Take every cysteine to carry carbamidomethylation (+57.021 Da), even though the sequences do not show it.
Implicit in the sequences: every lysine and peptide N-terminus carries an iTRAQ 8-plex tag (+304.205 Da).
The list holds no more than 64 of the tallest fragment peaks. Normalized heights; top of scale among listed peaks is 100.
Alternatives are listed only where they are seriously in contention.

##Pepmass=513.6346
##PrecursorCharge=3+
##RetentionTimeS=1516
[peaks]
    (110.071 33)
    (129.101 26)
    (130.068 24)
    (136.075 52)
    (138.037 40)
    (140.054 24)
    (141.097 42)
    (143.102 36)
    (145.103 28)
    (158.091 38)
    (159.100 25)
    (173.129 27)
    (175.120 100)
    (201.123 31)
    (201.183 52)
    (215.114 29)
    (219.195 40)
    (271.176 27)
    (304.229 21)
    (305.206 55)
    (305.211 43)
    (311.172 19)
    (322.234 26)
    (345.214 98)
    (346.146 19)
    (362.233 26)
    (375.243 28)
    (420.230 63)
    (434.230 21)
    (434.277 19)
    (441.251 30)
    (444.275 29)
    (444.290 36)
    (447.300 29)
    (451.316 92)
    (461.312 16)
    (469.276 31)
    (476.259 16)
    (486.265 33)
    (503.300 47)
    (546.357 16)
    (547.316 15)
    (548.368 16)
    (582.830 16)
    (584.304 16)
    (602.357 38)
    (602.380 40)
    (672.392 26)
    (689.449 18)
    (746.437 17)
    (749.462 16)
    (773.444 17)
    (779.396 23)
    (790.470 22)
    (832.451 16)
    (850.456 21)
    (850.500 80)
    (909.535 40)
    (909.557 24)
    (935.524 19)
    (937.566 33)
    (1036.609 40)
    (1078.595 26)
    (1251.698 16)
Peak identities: 175.120 y1+ | 503.300 y4+ | 602.357 y5+ | 1078.595 y9+ | 461.312 b1+ | 345.214 b3++ | 790.470 b4+ | 469.276 b5++ | 1036.609 b6+ | 582.830 b7++ | 1251.698 b8+ | 158.091 y1-NH3+ | 271.176 y2-NH3+ | 486.265 y4-NH3+ | 672.392 b3-NH3+ | 773.444 b4-NH3+ | 305.211 cleaved tag
Candidates, best first:
* RIDTFVQSIR - 0.99
Mods: only the fixed ones
Chemical formula: C61[13C]7H115N20[15N]O19
Matched intensity: 30%
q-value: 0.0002
From protein: Thioredoxin domain-containing protein (Ahy_A10g050952, A0A445BAY6)
Measured neutral mass: 1537.882 Da
Order not fixed by the main ion series: I2-D3

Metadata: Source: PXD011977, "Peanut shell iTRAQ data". The analysed material came from Arachis hypogaea. The sample: run type: fraction series; material: shell; extract: high-pH reversed-phase peptide fraction; itraq channels: mixed treatment conditions. Digestion enzyme: trypsin. Acquired on TripleTOF 5600.